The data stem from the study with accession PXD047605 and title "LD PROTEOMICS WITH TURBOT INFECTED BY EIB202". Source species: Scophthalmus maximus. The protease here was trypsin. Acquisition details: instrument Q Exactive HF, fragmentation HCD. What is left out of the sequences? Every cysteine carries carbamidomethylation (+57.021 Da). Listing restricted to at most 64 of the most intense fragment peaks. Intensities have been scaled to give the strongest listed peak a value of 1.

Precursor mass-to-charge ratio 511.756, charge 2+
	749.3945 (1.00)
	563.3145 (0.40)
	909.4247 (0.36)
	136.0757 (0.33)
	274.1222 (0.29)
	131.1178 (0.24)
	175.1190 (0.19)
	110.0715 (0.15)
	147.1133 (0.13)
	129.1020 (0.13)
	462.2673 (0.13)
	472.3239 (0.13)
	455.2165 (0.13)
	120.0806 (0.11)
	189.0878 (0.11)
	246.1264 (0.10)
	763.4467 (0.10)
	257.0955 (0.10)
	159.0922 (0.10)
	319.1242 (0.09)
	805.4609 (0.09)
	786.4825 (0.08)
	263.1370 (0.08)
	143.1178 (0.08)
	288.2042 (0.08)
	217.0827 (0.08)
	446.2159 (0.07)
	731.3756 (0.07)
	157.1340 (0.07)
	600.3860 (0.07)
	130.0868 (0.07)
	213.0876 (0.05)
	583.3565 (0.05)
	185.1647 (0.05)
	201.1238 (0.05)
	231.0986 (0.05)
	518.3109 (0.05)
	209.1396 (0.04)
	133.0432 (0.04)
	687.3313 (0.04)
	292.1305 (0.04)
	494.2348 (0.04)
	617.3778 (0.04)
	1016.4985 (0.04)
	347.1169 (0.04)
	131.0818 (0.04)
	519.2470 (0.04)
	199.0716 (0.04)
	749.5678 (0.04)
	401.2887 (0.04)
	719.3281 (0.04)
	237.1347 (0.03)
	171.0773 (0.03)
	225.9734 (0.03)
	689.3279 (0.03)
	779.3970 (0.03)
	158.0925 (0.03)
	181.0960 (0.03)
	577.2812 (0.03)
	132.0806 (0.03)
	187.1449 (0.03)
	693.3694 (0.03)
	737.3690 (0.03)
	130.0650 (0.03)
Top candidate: ICWTSTVR
Chance of being right: 99%
Alternatives: none in contention
Modifications: only the fixed ones
Formula: C44H71N13O13S
Monoisotopic mass: 1021.5015 Da
Explained intensity: 49%
Bonds covered: 5 of 7
Order not shown by the fragments: S5-V7
Peak identities: 133.0432 (immonium C(cam)), 158.0925 (y1-NH3), 159.0922 (immonium W), 171.0773 (TS-H2O internal), 175.1190 (y1), 189.0878 (TS internal), 201.1238 (TV internal), 246.1264 (a2), 274.1222 (b2), 319.1242 (CW-CO internal), 347.1169 (CW internal), 446.2159 (y7-H2O++), 455.2165 (y7++), 462.2673 (y4), 563.3145 (y5), 749.3945 (y6), 909.4247 (y7)